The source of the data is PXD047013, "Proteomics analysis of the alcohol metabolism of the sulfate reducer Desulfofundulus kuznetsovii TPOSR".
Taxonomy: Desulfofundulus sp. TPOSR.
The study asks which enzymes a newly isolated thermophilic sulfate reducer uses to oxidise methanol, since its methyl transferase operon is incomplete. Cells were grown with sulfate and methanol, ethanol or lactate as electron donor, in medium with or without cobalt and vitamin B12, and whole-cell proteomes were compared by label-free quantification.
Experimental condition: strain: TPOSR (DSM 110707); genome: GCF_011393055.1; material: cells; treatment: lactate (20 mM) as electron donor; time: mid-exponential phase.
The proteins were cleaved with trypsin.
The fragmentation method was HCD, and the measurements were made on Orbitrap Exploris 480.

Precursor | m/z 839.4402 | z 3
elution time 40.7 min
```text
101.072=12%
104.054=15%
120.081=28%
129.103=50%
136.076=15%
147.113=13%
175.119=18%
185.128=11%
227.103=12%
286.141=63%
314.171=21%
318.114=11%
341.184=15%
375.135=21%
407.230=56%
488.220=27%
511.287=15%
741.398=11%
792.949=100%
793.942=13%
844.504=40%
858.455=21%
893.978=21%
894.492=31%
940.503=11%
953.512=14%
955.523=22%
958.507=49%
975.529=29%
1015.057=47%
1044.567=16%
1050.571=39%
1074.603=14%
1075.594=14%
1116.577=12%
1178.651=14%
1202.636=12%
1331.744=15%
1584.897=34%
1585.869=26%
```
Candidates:
1) LGDMALEAMPGVEKVMPVLQPYK, almost certain, 99%
PTMs: none; Error: +3.9 ppm; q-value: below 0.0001; Source protein: 3-deoxy-D-arabinoheptulosonate-7-phosphate synthase (SAMN02745219_02016, A0A1M6HH23); Measured neutral mass: 2515.299 Da
Peak annotations:
y14^2: 792.95
b3: 286.14
y3: 407.23
y1-H2O: 129.10
y17^2: 958.51
y18^2: 1015.06
y7: 844.50
y19^2: 1050.57
y14: 1584.90
y8: 975.53
b5: 488.22
y16^2: 893.98
int(ALE): 314.17
int(GDMA): 375.14
imm(Y): 136.08
y11: 1331.74
imm(M): 104.05
int(PGVEK): 511.29
y9: 1074.60
y1: 147.11
imm(Q): 101.07
int(DMA): 318.11
int(AL): 185.13